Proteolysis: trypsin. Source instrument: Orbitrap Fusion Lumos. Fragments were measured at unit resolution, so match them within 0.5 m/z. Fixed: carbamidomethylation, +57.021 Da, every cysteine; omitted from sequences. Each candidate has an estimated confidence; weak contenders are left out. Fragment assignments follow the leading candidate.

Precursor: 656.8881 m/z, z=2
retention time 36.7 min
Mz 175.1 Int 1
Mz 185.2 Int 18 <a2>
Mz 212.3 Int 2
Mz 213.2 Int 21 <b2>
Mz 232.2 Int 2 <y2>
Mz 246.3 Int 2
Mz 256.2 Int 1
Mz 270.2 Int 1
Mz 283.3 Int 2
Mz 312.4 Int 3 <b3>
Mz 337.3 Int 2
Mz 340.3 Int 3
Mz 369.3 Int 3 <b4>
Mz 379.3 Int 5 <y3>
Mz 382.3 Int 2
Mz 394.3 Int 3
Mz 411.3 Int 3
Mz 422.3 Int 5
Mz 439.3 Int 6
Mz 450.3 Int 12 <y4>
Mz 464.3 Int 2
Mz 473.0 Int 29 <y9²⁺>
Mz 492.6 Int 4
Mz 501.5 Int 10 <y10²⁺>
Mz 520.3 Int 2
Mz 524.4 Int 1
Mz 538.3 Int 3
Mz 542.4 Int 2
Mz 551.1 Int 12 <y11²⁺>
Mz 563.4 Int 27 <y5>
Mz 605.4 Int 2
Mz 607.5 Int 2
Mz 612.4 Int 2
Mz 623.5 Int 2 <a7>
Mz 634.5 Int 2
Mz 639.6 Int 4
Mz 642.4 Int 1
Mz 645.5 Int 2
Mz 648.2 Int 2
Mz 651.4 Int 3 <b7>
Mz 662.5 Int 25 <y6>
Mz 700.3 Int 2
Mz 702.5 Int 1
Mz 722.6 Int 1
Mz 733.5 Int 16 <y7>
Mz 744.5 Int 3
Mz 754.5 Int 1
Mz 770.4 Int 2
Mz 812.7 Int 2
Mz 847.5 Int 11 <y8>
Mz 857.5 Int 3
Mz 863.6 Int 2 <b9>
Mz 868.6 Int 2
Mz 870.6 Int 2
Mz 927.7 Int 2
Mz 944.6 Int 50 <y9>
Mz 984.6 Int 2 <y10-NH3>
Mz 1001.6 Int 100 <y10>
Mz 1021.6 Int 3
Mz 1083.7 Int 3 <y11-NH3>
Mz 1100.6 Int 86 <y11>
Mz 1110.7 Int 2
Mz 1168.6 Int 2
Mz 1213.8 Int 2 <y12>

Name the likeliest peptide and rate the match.
* VIVGPNAVLAFGR - 99%

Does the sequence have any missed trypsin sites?
No missed cleavages.

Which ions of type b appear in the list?
b2, b3, b4, b7 and b9.

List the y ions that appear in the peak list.
y2, y3, y4, y5, y6, y7, y8, y9, y10, y11 and y12.

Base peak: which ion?
The peak at m/z 1001.6 is y10: the last 10 residues (GPNAVLAFGR), charge 1+.